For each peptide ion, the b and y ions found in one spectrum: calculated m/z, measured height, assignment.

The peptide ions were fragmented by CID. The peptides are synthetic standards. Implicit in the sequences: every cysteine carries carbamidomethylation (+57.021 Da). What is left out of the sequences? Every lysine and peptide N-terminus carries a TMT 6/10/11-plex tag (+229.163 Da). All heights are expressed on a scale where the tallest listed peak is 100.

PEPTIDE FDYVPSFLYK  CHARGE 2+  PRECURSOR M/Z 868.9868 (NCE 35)
'983.576','100' y6
'754.397','64' b4
'492.266','46' b2
'655.329','46' b3
'1245.708','25' y8
'539.339','13' y2
'1082.645','13' y7
'376.276','10' y1
'652.423','9' y3
'1198.635','7' b8
'1361.698','7' b9
'1360.735','6' y9
'377.239','5' b1
'799.492','4' y4
'1085.551','4' b7
'886.524','3' y5
'938.482','2' b6
'851.450','1' b5

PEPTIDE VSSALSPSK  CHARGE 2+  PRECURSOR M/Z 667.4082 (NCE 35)
'560.361','100' y3
'647.393','82' y4
'774.456','73' b6
'1005.578','67' y8
'687.424','62' b5
'574.340','55' b4
'760.477','45' y5
'503.303','29' b3
'329.239','28' b1
'376.276','28' y1
'831.514','23' y6
'918.546','23' y7
'416.271','16' b2
'958.541','10' b8
'463.308','8' y2
'459.777','3' y7²⁺
'871.509','2' b7

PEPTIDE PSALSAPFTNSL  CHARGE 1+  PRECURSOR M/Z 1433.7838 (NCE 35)
'756.445','100' b6
'685.408','54' b5
'598.376','36' b4
'1215.657','34' b10
'1302.689','28' b11
'1000.567','21' b8
'485.292','19' b3
'1101.614','19' b9
'678.346','11' y6
'414.255','5' b2
'749.383','4' y7
'853.498','4' b7

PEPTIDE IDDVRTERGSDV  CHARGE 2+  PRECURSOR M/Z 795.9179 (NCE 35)
'737.378','100' b11²⁺
'573.308','17' b3
'763.358','10' y7
'458.281','8' b2
'1018.528','7' y9
'679.865','4' b10²⁺
'1133.555','4' y10
'607.838','3' b8²⁺
'509.767','2' y9²⁺
'533.268','2' y5
'567.281','2' y10²⁺
'624.794','2' y11²⁺
'672.377','2' b4
'1058.568','2' b7
'828.478','1' b5

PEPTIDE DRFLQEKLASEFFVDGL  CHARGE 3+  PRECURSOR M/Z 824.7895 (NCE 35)
'1035.575','100' b13²⁺
'962.041','75' b12²⁺
'888.506','58' b11²⁺
'1085.109','50' b14²⁺
'1064.586','42' y16²⁺
'889.509','25' b5
'1142.623','25' b15²⁺
'345.197','17' b1
'744.951','17' b8²⁺
'780.469','17' b9²⁺
'1171.133','17' b16²⁺
'509.780','8' b6²⁺

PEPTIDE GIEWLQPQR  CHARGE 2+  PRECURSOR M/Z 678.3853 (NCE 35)
'956.540','100' b6
'828.482','50' b5
'827.452','47' y6
'529.318','45' b3
'400.276','30' b2
'715.398','26' b4
'1181.652','13' b8
'641.373','11' y5
'287.192','10' b1
'528.289','9' y4
'1069.579','6' y8

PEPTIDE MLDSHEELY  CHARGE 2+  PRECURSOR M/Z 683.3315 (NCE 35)
'536.253','100' b7²⁺
'592.795','80' b8²⁺
'471.731','16' b6²⁺
'589.322','14' b3
'813.413','6' b5
'777.341','5' y6
'942.455','5' b6
'407.210','4' b5²⁺
'676.354','1' b4
'1071.498','1' b7

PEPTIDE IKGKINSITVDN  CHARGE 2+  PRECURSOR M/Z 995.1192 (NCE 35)
'929.092','100' b11²⁺
'822.045','17' b9²⁺
'771.521','16' b8²⁺
'871.579','16' b10²⁺
'714.979','10' b7²⁺
'757.534','10' b3
'671.463','7' b6²⁺
'700.512','4' b2
'762.363','2' y7
'823.996','1' y11²⁺
'1114.792','1' b4
'1227.876','1' b5
'1289.726','1' y10

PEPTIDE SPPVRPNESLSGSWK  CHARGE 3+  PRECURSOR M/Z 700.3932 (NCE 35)
'891.989','100' y14²⁺
'317.202','17' b1
'793.441','17' y5
'376.276','11' y1
'562.355','11' y2
'993.557','10' y7
'553.811','8' b8²⁺
'649.387','8' y3
'769.412','8' b13²⁺
'843.462','8' y13²⁺
'383.742','7' b5²⁺
'706.409','7' y4
'794.936','7' y12²⁺
'597.327','6' b9²⁺
'610.376','6' b4
'906.525','6' y6
'862.452','5' b14²⁺
'1333.695','5' y10
'653.869','4' b10²⁺
'725.896','3' b12²⁺
'489.290','2' b7²⁺
'667.351','2' y10²⁺
'745.402','2' y11²⁺
'1122.599','2' y8
'766.477','1' b5
'863.530','1' b6
'1106.616','1' b8

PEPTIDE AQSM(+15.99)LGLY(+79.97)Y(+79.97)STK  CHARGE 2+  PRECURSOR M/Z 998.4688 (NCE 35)
'1220.520','100' y7
'776.417','73' b5
'429.266','45' b2
'663.333','43' b4
'946.523','42' b7
'1333.604','40' y8
'376.276','34' y1
'516.298','24' b3
'807.385','20' y4
'1567.672','20' y10
'564.355','17' y3
'1050.415','17' y5
'477.323','14' y2
'301.207','11' b1
'833.439','10' b6
'1163.499','10' y6
'1480.640','9' y9
'1189.553','8' b8
'1432.582','8' b9
'582.253','4' y6²⁺
'784.340','4' y10²⁺
'848.369','4' y11²⁺
'740.823','3' y9²⁺
'1519.614','3' b10
'1620.662','3' b11
'610.764','2' y7²⁺
'667.306','2' y8²⁺

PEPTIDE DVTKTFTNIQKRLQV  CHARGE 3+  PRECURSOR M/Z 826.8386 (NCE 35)
'683.393','100' b8²⁺
'1067.659','100' y14²⁺
'739.935','83' b9²⁺
'1018.125','67' y13²⁺
'345.197','50' b1
'803.964','44' b10²⁺
'1113.731','44' y7
'502.313','39' b5²⁺
'614.390','33' y8²⁺
'626.371','33' b7²⁺
'738.448','33' y10²⁺
'967.601','33' y12²⁺
'444.266','28' b2
'515.330','28' y4
'982.593','28' b11²⁺
'1000.646','28' y6
'575.847','22' b6²⁺
'664.914','22' y9²⁺
'872.588','22' y5
'902.571','22' b4
'1117.185','22' b13²⁺
'451.789','17' b4²⁺
'1003.619','17' b5
'1227.773','17' y8
'1328.821','17' y9
'557.369','11' y7²⁺
'1060.643','11' b12²⁺
'1150.687','11' b6
'500.827','6' y6²⁺
'1181.215','6' b14²⁺
'1475.890','6' y10
'1478.862','6' b9
'1576.937','6' y11

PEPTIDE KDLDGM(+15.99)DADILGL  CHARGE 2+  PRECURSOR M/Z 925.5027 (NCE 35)
'718.361','100' b9²⁺
'831.445','87' b11²⁺
'774.903','78' b10²⁺
'859.955','47' b12²⁺
'625.329','29' b7²⁺
'702.455','16' b2
'930.566','16' b4
'660.847','6' b8²⁺
'815.539','4' b3
'587.428','3' b1
'601.356','3' y6
'1148.550','3' y11
'1249.650','3' b7
'567.815','2' b6²⁺
'1435.714','2' b9
'1548.798','2' b10
'716.383','1' y7
'987.588','1' b5
'1134.623','1' b6
'1320.687','1' b8